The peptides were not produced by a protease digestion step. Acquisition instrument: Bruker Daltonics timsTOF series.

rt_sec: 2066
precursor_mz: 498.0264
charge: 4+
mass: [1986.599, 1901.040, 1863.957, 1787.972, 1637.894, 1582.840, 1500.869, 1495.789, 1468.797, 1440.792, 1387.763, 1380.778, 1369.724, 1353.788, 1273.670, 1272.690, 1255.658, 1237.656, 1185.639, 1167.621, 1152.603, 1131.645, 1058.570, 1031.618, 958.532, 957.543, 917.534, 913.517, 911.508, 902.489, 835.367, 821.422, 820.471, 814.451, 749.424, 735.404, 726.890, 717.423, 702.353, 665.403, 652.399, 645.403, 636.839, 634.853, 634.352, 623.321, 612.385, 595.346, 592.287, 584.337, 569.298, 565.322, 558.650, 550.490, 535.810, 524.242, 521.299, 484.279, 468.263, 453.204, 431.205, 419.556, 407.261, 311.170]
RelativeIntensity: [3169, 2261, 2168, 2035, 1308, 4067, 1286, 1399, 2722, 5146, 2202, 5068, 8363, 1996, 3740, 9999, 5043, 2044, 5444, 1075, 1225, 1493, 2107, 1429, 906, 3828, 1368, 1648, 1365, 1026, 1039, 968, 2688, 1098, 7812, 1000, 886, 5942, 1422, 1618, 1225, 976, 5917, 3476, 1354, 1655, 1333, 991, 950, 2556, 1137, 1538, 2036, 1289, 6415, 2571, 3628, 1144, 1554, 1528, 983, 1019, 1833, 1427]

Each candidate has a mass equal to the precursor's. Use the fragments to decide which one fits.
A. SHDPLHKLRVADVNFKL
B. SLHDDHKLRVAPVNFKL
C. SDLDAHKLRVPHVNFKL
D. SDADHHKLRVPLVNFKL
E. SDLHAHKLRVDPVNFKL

E fits best. Matched ions (b and y): 6 for A, 9 for B, 6 for C, 6 for D and 13 for E.

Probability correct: 0.99
Peak labels:
y3: 407.26
y4: 521.30
y6: 717.42
y14+++: 558.65
b4: 453.20
b5: 524.24
b8: 902.49
b9: 1058.57
b11: 1272.69
b11++: 636.84
b12: 1369.72
b13: 1468.80
b14: 1582.84
y7-H2O: 814.45
y8-H2O: 913.52
y9-NH3++: 535.81
b11-NH3: 1255.66
a13: 1440.79
int PVN: 311.17
int LRVD: 484.28